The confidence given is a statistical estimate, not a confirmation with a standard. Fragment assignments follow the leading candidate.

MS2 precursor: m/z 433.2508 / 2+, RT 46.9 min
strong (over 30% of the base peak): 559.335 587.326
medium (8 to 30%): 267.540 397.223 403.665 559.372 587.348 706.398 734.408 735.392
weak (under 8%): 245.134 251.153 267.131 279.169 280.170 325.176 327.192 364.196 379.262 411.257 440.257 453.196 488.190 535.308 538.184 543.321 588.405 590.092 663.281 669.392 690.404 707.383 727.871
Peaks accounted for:
m/z 279.17: y2
m/z 440.26: b4
m/z 559.34: a5
m/z 587.33: b5
m/z 734.41: b6
Proposed sequence: RVSPFFI 85%
Calculated monoisotopic mass: 864.4858 Da | Precursor error: +1.5 ppm | Observed mass: 864.487 Da | Peptide ends: one end was not made by the enzyme | Order taken from the database: R1-P4

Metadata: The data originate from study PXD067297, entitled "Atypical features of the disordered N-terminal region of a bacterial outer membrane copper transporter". The origin of the sample is Caulobacter vibrioides NA1000. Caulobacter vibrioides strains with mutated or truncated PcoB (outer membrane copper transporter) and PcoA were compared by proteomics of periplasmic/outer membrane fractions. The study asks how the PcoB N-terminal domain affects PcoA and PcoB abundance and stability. Proteolytic enzyme: trypsin. Mass spectrometer: timsTOF Pro.